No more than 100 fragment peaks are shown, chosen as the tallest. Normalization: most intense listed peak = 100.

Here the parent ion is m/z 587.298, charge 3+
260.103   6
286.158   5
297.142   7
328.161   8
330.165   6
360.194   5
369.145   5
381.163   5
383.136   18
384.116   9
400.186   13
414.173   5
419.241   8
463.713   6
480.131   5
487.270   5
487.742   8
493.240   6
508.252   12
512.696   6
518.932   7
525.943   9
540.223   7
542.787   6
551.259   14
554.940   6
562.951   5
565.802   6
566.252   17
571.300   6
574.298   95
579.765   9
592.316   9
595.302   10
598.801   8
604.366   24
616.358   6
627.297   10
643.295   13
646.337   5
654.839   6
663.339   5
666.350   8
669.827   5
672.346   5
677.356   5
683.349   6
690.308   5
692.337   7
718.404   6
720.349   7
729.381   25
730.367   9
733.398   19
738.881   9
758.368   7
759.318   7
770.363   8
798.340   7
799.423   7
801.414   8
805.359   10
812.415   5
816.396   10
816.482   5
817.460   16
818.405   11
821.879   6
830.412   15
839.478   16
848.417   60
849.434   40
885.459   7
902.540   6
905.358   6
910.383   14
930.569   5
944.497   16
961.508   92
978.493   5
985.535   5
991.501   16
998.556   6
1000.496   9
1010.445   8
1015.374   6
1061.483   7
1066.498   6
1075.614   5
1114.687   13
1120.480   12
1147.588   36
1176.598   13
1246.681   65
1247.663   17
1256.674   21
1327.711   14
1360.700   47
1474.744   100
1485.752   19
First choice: GDINNVWLDEGKRPF
Estimated probability: 0.99
Lower-ranked matches: none
Mods: none
Theoretical neutral mass: 1758.8689 Da
Matched intensity: 37%
Cleavages seen: 7 of 14
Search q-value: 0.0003
Organism: Flavobacterium johnsoniae
Termini: one end was not made by the enzyme
Matched peaks: 1474.74 y12 | 574.30 y9^2+ | 961.51 y8 | 848.42 y7 | 1360.70 y11 | 1147.59 y9 | 733.40 y6 | 830.41 y7-H2O | 400.19 b4 | 419.24 y3 | 328.16 NNV internal | 672.35 y11-NH3^2+

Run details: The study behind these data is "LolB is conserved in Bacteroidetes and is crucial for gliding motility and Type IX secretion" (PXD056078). In terms of species, the sample is from Flavobacterium johnsoniae. Digestion protease: trypsin. Recorded on timsTOF Pro.